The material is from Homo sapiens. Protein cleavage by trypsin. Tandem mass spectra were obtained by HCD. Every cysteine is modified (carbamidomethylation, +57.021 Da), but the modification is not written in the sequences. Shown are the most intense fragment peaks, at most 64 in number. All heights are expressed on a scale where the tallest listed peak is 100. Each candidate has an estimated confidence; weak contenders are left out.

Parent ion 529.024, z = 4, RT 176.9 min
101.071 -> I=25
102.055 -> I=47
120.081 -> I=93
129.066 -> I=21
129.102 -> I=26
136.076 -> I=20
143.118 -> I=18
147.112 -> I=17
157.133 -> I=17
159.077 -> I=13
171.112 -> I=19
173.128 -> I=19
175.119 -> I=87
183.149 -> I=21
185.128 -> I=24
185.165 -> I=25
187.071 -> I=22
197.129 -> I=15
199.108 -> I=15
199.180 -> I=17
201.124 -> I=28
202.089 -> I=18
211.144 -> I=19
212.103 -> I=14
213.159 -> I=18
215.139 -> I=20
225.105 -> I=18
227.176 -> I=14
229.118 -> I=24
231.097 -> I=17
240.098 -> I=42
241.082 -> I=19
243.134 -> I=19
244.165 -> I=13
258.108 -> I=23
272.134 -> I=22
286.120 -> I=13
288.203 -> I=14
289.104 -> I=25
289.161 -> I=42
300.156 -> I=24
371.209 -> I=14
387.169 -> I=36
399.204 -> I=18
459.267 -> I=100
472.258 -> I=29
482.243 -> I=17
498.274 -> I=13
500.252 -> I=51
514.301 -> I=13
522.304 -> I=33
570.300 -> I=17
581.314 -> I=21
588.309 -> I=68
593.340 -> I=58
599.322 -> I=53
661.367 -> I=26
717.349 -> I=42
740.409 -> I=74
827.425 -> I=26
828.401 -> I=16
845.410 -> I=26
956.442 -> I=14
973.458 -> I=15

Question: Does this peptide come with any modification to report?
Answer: Modifications to report: none.

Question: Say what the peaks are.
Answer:
  175.119 y1 +R
  289.161 y2 +N
  459.267 y4 +GI
  588.309 y5 +E
  717.349 y6 +E
  845.410 y7 +Q
  199.108 b2 +TP
  387.169 b4 +MG
  500.252 b5 +I
  599.322 b6 +V
  827.425 b8 +LD
  272.134 y2-NH3
  570.300 y5-H2O
  956.442 y8-NH3
  482.243 b5-H2O
  581.314 b6-H2O
  171.112 a2
  472.258 a5
  286.120 internal PMG
  300.156 internal LDA
  399.204 internal PMGI
  498.274 internal PMGIV
  101.071 Imm-Q
  102.055 Imm-E

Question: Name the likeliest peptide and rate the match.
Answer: TPMGIVLDALEQQEEGINR, 90%

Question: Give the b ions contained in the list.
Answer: b2, b4, b5, b6 and b8.

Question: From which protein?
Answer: PRA1 family protein 3 (ARL6IP5, O75915), residues 160 to 178.